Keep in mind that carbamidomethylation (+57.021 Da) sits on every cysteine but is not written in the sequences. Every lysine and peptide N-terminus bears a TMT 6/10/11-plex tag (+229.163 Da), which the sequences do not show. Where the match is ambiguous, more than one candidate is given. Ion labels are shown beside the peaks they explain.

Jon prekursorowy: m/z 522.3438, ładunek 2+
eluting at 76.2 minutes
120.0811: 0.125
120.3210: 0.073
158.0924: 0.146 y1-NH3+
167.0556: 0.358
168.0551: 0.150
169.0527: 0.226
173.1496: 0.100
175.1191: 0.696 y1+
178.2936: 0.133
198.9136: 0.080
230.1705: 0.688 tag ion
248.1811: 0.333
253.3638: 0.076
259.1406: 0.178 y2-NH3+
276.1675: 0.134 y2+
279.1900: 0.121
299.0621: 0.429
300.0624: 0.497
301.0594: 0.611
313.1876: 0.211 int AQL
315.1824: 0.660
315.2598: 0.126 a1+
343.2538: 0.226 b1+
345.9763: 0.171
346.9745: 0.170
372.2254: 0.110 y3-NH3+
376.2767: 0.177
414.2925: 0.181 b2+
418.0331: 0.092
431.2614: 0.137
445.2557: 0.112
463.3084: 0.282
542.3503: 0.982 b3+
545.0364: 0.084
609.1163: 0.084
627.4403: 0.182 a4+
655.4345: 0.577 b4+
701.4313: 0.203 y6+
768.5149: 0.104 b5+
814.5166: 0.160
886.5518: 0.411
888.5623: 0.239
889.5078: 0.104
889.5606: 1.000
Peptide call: LAQLITR
Match probability: 50%
Other contenders: LAQIITR - 50%
The I/L forms fit the peaks equally well.
Neutral mass: 1042.673 Da

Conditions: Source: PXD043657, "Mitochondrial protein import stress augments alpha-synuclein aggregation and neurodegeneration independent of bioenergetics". In terms of species, the sample is from Mus musculus. Triton X-100 insoluble spinal cord fraction, EasyPep trypsin/Lys-C digestion, TMT labelling, pooled, high-pH reversed-phase fractionation into 8 fractions, 135 min nanoLC gradient, Orbitrap Fusion Lumos, MS2 at 50k resolution. Proteolytic enzyme: trypsin. Recorded on Orbitrap Fusion Lumos.